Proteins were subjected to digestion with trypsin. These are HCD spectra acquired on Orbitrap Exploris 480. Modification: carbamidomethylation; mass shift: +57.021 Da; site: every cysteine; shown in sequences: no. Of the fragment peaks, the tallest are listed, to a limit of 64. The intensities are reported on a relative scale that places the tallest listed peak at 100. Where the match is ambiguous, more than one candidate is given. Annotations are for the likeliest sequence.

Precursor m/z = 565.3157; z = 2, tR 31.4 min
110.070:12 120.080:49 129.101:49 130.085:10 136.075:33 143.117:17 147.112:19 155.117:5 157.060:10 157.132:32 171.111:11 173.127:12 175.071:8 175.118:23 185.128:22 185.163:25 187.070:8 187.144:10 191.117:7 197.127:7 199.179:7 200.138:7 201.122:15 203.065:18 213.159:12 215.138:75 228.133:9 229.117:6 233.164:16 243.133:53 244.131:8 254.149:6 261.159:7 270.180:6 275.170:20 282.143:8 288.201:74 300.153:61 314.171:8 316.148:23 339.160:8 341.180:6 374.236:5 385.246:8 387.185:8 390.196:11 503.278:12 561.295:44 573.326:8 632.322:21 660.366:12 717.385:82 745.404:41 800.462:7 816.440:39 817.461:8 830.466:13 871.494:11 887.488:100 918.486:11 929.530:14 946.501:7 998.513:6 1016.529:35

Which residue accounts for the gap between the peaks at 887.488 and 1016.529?
The residue matching the gap of 129.041 is glutamate (E), residue mass 129.043.

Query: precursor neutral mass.
In daltons, 1128.617, from (m/z − 1.00728) × 2.

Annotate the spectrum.
y1 at 175.118, y2 at 288.201, y5 at 561.295, y6 at 660.366, y7 at 717.385, y8 at 830.466, y9 at 887.488, y10 at 1016.529, b2 at 243.133, b3 at 300.153, y10-H2O at 998.513, b3-H2O at 282.143, a2 at 215.138, int GL-CO at 143.117, int GL at 171.111, int EG at 187.070, int DL-CO at 201.122, int GLG at 228.133, int DL at 229.117, int LGV at 270.180, int SADL at 387.185

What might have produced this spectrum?
IEGLGVSADLR - secure

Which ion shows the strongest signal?
What appears at m/z 887.488 is y9, namely the last 9 residues (GLGVSADLR), charge 1+.

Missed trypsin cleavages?
There are none.